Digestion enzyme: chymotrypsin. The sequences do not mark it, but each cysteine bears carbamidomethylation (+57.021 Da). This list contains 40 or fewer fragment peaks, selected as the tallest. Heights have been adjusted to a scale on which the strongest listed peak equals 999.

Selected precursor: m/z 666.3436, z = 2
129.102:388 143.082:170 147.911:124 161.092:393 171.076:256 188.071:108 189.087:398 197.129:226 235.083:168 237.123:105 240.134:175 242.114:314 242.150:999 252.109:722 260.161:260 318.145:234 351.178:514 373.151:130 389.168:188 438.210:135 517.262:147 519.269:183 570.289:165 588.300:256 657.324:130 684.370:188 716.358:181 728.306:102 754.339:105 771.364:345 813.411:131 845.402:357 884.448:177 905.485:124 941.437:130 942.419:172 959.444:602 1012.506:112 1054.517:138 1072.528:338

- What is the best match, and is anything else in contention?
  STAEKAQENLQL (very high, 99%)

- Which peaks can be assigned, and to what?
  m/z 260.161: y2
m/z 189.087: b2
m/z 389.168: b4
m/z 517.262: b5
m/z 588.300: b6
m/z 716.358: b7
m/z 845.402: b8
m/z 959.444: b9
m/z 1072.528: b10
m/z 242.150: y2-H2O
m/z 171.076: b2-H2O
m/z 242.114: b3-H2O
m/z 570.289: b6-H2O
m/z 941.437: b9-H2O
m/z 942.419: b9-NH3
m/z 1054.517: b10-H2O
m/z 161.092: a2

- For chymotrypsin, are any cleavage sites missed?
  Yes; the enzyme missed 1, after L10.

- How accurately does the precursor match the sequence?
  m/z (calc) = 666.3437; error = -0.2 ppm.

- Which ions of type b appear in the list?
  b2, b4, b5, b6, b7, b8, b9 and b10.